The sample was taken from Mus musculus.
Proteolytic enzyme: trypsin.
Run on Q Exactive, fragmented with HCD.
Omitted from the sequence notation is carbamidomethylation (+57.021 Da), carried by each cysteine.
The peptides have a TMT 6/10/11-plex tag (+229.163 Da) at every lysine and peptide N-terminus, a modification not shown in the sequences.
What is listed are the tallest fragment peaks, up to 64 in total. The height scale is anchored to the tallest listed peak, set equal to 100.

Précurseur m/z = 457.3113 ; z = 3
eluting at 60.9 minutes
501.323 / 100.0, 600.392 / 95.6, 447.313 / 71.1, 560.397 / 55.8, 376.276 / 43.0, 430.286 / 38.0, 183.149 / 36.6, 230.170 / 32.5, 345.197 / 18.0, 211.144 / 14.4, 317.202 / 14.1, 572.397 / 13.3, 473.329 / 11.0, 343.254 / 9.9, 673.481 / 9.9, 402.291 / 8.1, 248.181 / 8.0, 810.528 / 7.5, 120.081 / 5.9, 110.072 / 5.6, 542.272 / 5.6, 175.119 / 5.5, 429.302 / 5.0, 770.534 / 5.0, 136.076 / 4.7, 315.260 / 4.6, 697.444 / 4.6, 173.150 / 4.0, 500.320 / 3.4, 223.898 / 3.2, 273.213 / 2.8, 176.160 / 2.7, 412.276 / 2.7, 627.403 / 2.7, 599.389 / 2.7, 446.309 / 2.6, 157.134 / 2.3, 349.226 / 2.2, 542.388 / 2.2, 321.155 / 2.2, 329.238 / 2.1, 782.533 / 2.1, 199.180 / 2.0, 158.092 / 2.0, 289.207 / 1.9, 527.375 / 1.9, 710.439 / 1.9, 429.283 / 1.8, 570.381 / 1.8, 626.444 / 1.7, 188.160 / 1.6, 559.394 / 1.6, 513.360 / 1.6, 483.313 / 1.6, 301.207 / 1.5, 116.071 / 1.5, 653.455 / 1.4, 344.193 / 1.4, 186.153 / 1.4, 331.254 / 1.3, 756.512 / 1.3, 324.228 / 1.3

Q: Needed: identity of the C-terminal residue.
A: K (lysine).

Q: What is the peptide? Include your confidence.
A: SLAVPIIAK, probability 0.99

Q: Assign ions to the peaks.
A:
ion	m/z
y(1) +K	376.276
y(2) +A	447.313
y(3) +I	560.397
y(4) +I	673.481
y(5) +P	770.534
b(1) +S	317.202
b(2) +L	430.286
b(3) +A	501.323
b(4) +V	600.392
b(5) +P	697.444
b(6) +I	810.528
y(2)-18	429.302
y(3)-18	542.388
b(2)-18	412.276
b(3)-18	483.313
a(1)	289.207
a(2)	402.291
a(3)	473.329
a(4)	572.397
a(6)	782.533
internal PI-28	183.149
internal PI	211.144
internal PII	324.228
cleaved tag	230.170

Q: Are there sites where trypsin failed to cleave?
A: The peptide contains none.

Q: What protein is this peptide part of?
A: Titin (Ttn, A2ASS6), residues 25005 to 25013; the same sequence is also encoded elsewhere (other genes: 1).

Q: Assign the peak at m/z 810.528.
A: The ion at m/z 810.528 is b(6), corresponding to the first 6 residues (SLAVPI), charge 1+.